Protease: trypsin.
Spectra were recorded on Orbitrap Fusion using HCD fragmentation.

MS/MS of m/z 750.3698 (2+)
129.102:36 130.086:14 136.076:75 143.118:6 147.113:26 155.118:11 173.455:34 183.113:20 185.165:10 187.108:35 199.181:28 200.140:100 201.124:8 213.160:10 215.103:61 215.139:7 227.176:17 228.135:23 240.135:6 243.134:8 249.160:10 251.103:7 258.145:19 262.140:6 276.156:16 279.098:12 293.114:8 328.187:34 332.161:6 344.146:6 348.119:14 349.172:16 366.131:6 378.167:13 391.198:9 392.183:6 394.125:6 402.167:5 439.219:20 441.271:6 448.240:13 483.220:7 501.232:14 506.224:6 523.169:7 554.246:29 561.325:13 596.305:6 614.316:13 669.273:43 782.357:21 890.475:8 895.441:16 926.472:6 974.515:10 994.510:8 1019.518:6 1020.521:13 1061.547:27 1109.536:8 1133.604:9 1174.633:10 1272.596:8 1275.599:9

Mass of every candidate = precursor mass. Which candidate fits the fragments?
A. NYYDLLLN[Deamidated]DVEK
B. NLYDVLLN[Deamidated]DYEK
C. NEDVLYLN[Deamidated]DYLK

NLYDVLLN[Deamidated]DYEK, listed as B. Matched fragment ions of the b and y series: 4 for A, 13 for B and 1 for C.

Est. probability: 99%
Assigned peaks: 129.10 y1-H2O; 130.09 y1-NH3; 136.08 imm Y; 147.11 y1; 185.17 VL-CO internal; 187.11 DV-CO internal; 199.18 LL-CO internal; 200.14 a2; 213.16 VL internal; 215.10 DV internal; 227.18 LL internal; 228.14 b2; 251.10 YD-CO internal; 258.15 y2-H2O; 276.16 y2; 279.10 YD internal; 293.11 YE internal; 328.19 DVL internal; 344.15 LN[Deamidated]D internal; 378.17 YDV internal; 391.20 b3; 392.18 LYD internal; 394.13 N[Deamidated]DY internal; 439.22 y3; 441.27 DVLL internal; 506.22 b4; 523.17 N[Deamidated]DYE internal; 554.25 y4; 669.27 y5; 782.36 y6; 895.44 y7; 994.51 y8; 1109.54 y9; 1272.60 y10